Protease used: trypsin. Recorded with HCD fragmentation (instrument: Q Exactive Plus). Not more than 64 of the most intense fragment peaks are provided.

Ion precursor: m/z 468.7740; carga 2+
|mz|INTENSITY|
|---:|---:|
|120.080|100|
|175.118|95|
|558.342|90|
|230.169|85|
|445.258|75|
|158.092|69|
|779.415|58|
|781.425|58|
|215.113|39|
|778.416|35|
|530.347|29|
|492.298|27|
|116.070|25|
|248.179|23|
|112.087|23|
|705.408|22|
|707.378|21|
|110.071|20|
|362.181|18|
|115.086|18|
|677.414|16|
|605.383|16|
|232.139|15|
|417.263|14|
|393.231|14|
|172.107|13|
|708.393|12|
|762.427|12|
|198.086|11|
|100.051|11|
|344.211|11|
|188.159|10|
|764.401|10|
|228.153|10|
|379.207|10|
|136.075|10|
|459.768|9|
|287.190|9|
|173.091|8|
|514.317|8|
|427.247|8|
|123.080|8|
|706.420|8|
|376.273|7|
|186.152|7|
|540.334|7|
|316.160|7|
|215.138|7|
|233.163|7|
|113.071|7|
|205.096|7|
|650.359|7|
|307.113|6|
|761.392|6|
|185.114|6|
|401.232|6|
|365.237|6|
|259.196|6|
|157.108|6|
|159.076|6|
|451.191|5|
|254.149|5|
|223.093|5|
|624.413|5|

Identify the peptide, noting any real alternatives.
* (+229.16)-GGTLFGR, high, 99%

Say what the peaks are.
120.080 immonium F
175.118 y1
558.342 b4
230.169 intact tag
445.258 b3
158.092 y1-NH3
215.113 y2-NH3
530.347 a4
112.087 immonium R-NH3
705.408 b5
362.181 y3-NH3
677.414 a5
232.139 y2
417.263 a3
762.427 b6
344.211 b2
379.207 y3
459.768 prec-H2O^2
287.190 b1
427.247 b3-H2O
540.334 b4-H2O
215.138 internal TL
205.096 internal FG
650.359 y6
259.196 a1
157.108 y1-H2O
159.076 internal GT